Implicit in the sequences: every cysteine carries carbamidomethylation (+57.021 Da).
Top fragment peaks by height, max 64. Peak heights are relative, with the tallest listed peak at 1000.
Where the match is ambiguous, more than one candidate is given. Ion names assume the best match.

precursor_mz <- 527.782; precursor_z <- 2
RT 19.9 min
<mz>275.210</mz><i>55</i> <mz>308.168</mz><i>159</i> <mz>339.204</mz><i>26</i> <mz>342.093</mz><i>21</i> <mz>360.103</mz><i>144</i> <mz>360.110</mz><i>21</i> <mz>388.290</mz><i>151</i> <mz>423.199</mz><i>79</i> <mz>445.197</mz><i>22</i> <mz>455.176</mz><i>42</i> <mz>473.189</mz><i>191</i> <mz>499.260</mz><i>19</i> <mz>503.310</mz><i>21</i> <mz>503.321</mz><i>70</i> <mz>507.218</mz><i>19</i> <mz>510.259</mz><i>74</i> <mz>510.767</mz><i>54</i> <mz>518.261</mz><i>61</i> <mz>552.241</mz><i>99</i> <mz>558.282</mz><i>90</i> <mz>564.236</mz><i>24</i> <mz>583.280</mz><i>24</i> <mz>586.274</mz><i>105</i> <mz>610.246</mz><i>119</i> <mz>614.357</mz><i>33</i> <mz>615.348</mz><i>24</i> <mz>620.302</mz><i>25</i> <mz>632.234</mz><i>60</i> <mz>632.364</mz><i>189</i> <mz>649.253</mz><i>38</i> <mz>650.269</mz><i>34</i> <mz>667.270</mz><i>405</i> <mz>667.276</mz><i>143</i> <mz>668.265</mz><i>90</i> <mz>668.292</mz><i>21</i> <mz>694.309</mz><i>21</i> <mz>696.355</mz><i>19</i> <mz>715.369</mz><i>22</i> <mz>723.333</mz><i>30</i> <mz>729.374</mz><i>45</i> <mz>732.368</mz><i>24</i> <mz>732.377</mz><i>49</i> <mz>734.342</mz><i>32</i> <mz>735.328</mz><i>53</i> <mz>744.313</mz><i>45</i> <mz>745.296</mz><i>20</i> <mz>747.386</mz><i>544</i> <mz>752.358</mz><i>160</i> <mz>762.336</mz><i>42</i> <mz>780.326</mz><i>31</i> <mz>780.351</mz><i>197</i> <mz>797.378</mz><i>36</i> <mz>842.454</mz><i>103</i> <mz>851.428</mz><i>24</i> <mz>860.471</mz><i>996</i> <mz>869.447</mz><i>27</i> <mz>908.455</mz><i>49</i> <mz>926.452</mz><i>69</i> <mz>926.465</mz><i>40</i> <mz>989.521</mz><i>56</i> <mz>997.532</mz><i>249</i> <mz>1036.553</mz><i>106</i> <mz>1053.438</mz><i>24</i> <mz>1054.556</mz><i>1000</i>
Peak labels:
ion	m/z
y2 +KK	275.210
y3 +L	388.290
y4 +D	503.321
y5 +E	632.364
y6 +D	747.386
y7 +I	860.471
y8 +H	997.532
y8++	499.260
b3 +GHI	308.168
b4 +D	423.199
b5 +E	552.241
b6 +D	667.270
b7 +L	780.351
b8 +K	908.455
y5-H2O	614.357
y6-H2O	729.374
y7-H2O	842.454
b6-H2O	649.253
b7-H2O	762.336
a7	752.358
p	1054.556
internal-DED-H2O	342.093
internal-DED	360.103
internal-IDED	473.189
Assignment: GHIDEDLKK
Posterior probability: 99%
Lower-ranked matches: nothing close
Modifications: none; Elemental formula: C45H75N13O16; Theoretical neutral mass: 1053.5455 Da; Matched intensity: 73%; Bond coverage: 8 of 8; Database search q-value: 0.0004; Protein: 4-hydroxyphenylpyruvate dioxygenase (hppD, A0A3M7THX7); Protein positions: 303-311; Species: Chryseobacterium nematophagum; Neutral mass: 1053.549 Da; Termini: one end was not made by the enzyme

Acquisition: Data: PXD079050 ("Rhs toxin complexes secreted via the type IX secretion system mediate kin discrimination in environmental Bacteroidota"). The sample under study is from Chryseobacterium nematophagum. Protein cleavage by trypsin. The spectra were recorded on timsTOF HT.